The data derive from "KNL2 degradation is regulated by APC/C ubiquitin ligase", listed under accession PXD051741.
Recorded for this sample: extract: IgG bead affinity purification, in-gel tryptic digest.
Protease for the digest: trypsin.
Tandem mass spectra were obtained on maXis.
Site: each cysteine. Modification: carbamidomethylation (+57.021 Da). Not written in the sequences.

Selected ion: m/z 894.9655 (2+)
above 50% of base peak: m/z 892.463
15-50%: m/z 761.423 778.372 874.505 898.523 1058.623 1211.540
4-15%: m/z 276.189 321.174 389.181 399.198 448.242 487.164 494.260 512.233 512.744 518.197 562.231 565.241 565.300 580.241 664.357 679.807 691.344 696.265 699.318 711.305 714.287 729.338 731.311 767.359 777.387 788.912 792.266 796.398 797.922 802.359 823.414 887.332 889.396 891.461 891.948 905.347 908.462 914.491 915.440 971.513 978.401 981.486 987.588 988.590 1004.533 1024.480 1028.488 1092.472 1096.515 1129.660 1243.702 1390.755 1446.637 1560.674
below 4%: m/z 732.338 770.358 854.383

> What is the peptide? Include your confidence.
NVNAM(ox)NAAILPVMLSSK (strong)

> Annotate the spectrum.
321.174 (y3); 399.198 (b4); 565.300 (y5); 714.287 (b7-NH3); 731.311 (b7); 761.423 (y7); 802.359 (b8); 874.505 (y8); 915.440 (b9); 987.588 (y9); 1058.623 (y10); 1129.660 (y11); 1243.702 (y12); 1390.755 (y13)

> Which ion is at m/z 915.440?
At m/z 915.440 the ion is b9, which denotes the first 9 residues (NVNAMNAAI), charge 1+.